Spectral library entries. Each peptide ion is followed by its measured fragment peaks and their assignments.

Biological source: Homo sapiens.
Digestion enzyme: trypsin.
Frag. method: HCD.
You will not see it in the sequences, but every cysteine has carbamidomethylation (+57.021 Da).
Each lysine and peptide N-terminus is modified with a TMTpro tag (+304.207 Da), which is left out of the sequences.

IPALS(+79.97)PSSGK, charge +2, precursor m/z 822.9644
120.080 (13%)
136.075 (7%)
141.102 (6%) = int(PA-CO)
167.081 (8%)
169.097 (8%) = int(PA)
227.845 (11%)
230.170 (17%)
233.180 (5%)
305.213 (41%) = tag ion
323.224 (6%)
351.202 (5%)
388.287 (13%)
390.302 (41%) = a(1)
418.297 (100%) = b(1)
451.318 (22%) = y(1)
481.284 (5%) = y(7)-H3PO4 2+
508.340 (11%) = y(2)
538.350 (10%)
565.329 (15%) = y(9)-H3PO4 2+
586.387 (11%) = b(3)
595.372 (11%) = y(3)
614.316 (7%) = y(9) 2+
682.404 (7%) = y(4)
699.470 (6%) = b(4)
768.492 (18%) = b(5)-H3PO4
773.974 (72%) = prec-H3PO4 2+
779.456 (49%) = y(5)
782.979 (16%)
819.489 (4%)
848.477 (9%)
961.561 (10%) = y(7)-H3PO4
1111.641 (7%)
1129.650 (78%) = y(9)-H3PO4
1147.660 (10%)
1227.626 (14%) = y(9)
1385.807 (7%)
1386.802 (9%)
1389.814 (5%)
1390.820 (7%)
1391.821 (11%)
Est. probability: 0.99

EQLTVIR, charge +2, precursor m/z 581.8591
120.081 (41%)
158.092 (11%) = y(1)-NH3
175.119 (66%) = y(1)
227.839 (17%)
230.170 (30%)
233.180 (11%)
271.176 (14%) = y(2)-NH3
305.214 (37%) = tag ion
323.224 (19%)
388.286 (16%)
434.255 (21%) = b(1)
437.793 (12%)
451.319 (25%)
548.371 (41%)
557.085 (24%)
557.336 (16%)
561.839 (11%)
562.315 (29%) = b(2)
642.873 (10%)
675.397 (15%) = b(3)
689.067 (13%)
689.400 (18%)
689.734 (11%)
690.735 (11%)
691.070 (14%)
729.460 (25%) = y(6)
758.434 (19%) = b(4)-H2O
776.445 (27%) = b(4)
875.514 (17%) = b(5)
930.534 (10%)
933.544 (12%)
959.042 (10%)
984.545 (12%)
1000.574 (24%)
1001.573 (100%)
1004.581 (43%)
1005.582 (47%)
1007.587 (48%)
1008.590 (74%)
1032.573 (10%)
Est. probability: 0.99

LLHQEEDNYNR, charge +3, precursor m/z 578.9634
136.075 (44%) = immonium Y
152.056 (17%)
158.092 (35%) = y(1)-NH3
173.092 (28%)
175.118 (62%) = y(1)
212.102 (15%)
227.839 (18%)
230.170 (27%)
232.140 (67%)
248.193 (18%)
250.118 (17%)
286.176 (15%)
305.213 (60%) = tag ion
309.200 (15%)
323.223 (39%)
388.287 (16%)
390.302 (22%) = a(1)
418.297 (61%) = b(1)
451.318 (30%)
531.381 (63%) = b(2)
532.340 (32%)
546.671 (17%)
562.350 (23%)
566.266 (23%) = y(4)
617.393 (22%)
695.402 (15%)
739.333 (16%)
801.477 (22%)
810.334 (18%) = y(6)
925.495 (15%)
939.376 (24%) = y(7)
978.463 (14%)
994.492 (32%)
995.488 (85%)
996.488 (100%)
999.497 (56%)
1000.500 (58%)
1001.504 (64%)
1002.505 (82%)
1067.433 (17%) = y(8)
Est. probability: 0.99

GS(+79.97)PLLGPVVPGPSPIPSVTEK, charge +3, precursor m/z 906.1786
155.081 (35%) = int(GP)
157.097 (14%) = int(PS-CO)
167.081 (17%) = int(PS-H2O)
169.133 (25%) = int(PV-CO)
183.149 (17%)
185.092 (17%) = int(PS)
197.128 (8%) = int(PV)
226.154 (16%)
254.149 (12%) = int(GPV)
321.155 (29%)
339.165 (28%) = int(PGPS)
431.256 (41%) = b(2)-H3PO4
436.217 (14%) = int(PGPSP)
451.318 (22%) = y(1)
482.784 (18%) = y(6) 2+
521.306 (18%)
528.308 (10%) = b(3)-H3PO4
549.301 (26%) = int(PGPSPI)
580.360 (15%) = y(2)
613.397 (9%)
641.392 (18%) = b(4)-H3PO4
681.408 (35%) = y(3)
711.373 (13%) = a(4)
739.368 (30%) = b(4)
754.476 (25%) = b(5)-H3PO4
756.930 (52%) = y(12) 2+
780.476 (10%) = y(4)
811.497 (20%) = b(6)-H3PO4
824.457 (10%) = a(5)
852.452 (54%) = b(5)
867.507 (9%) = y(5)
909.474 (26%) = b(6)
964.560 (100%) = y(6)
1007.618 (14%) = b(8)-H3PO4
1105.594 (12%) = b(8)
1106.685 (22%) = b(9)-H3PO4
1174.697 (16%) = y(8)
1204.662 (30%) = b(9)
1512.854 (19%) = y(12)
1513.858 (23%) = y(12) M+1
Est. probability: 0.99

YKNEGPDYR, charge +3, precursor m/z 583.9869
136.075 (17%) = immonium Y
158.092 (8%) = y(1)-NH3
175.119 (21%) = y(1)
206.092 (4%)
227.839 (9%)
227.847 (5%)
230.170 (7%)
233.180 (3%)
305.214 (6%) = tag ion
321.155 (9%) = y(2)-NH3
323.224 (7%)
338.182 (100%) = y(2)
450.172 (3%)
468.277 (5%) = b(1)
507.815 (3%) = b(3) 2+
572.334 (6%) = b(4) 2+
600.846 (5%) = b(5) 2+
607.281 (13%) = y(5)
706.885 (24%) = b(7) 2+
736.324 (3%) = y(6)
789.400 (2%)
794.906 (11%)
795.405 (21%)
797.411 (14%)
797.911 (18%)
798.414 (22%)
1102.522 (3%)
1251.629 (4%)
1252.629 (5%)
1255.635 (3%)
1256.638 (5%)
1257.644 (6%)
1426.680 (3%)
1427.666 (7%)
1429.665 (6%)
1430.667 (7%)
1435.686 (5%)
1437.694 (6%)
1439.702 (6%)
1441.703 (6%)
Est. probability: 0.99